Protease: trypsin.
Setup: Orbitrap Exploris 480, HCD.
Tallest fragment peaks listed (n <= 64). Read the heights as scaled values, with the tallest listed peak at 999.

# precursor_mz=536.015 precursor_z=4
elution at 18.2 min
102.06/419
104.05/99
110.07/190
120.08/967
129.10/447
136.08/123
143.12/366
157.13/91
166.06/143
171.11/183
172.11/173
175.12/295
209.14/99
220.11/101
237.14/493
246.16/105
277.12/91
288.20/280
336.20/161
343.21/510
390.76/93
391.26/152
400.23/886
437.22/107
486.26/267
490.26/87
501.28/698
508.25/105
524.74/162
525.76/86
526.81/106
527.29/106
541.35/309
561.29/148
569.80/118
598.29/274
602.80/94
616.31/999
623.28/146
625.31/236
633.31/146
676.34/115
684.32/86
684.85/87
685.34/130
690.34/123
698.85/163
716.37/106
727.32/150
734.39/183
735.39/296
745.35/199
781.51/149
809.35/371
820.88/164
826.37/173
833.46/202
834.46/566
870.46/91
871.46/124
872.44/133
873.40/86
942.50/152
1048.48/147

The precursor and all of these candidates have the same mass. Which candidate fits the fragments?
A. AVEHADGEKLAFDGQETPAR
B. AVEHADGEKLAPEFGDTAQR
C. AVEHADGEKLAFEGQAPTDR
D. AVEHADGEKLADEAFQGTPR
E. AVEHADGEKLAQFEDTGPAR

Answer E: AVEHADGEKLAQFEDTGPAR.

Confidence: secure, 99%
Fragment ions:
y1: 175.12
y2: 246.16
y3: 343.21
y3++: 172.11
y4: 400.23
y5: 501.28
y6: 616.31
y7: 745.35
y11++: 602.80
b2: 171.11
b4: 437.22
b5: 508.25
b6: 623.28
b8: 809.35
b10++: 525.76
b11++: 561.29
b12++: 625.31
b13++: 698.85
b15++: 820.88
y6-H2O: 598.29
b13-NH3++: 690.34
a2: 143.12
int. FE: 277.12
immonium E: 102.06
immonium H: 110.07
immonium F: 120.08